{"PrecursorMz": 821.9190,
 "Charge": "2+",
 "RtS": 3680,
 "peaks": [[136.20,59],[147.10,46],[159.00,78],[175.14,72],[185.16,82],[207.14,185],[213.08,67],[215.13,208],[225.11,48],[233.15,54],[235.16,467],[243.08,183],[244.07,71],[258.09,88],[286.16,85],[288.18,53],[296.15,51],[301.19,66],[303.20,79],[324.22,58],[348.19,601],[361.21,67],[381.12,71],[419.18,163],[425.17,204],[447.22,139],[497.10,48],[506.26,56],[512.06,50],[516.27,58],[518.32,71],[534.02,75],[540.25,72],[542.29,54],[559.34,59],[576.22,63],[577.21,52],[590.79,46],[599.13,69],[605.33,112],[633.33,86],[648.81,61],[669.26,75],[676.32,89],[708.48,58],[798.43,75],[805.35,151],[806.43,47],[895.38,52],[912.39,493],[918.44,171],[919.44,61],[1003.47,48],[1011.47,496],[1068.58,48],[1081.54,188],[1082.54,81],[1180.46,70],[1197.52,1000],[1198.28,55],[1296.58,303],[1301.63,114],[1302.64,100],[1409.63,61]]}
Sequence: ELVGYYIEASVAGSGK (99%)
Molecular formula: C74H115N17O25; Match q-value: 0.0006; From protein: Myomesin-1 (MYOM1, P52179); Measured neutral mass: 1641.823 Da
Peak assignments: 147.10 [y1], 215.13 [a2], 225.11 [b2-H2O], 243.08 [b2], 324.22 [b3-H2O], 348.19 [y4], 381.12 [b4-H2O], 419.18 [y5], 518.32 [y6], 605.33 [y7], 676.32 [y8], 805.35 [y9], 806.43 [y9 iso1], 918.44 [y10], 919.44 [y10 iso1], 1081.54 [y11], 1082.54 [y11 iso1], 1301.63 [y13], 1302.64 [y13 iso1]

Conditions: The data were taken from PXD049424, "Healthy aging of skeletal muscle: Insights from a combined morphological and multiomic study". The sample was obtained from Homo sapiens. Recorded for this sample: material: skeletal muscle biopsy; clinical group: healthy (no neuromuscular disorder); extract: whole tissue protein lysate, tryptic digest. Protease for the digest: trypsin. Acquisition details: instrument Orbitrap Fusion Lumos, fragmentation HCD. Low-resolution MS/MS; allow 0.5 m/z on fragment masses.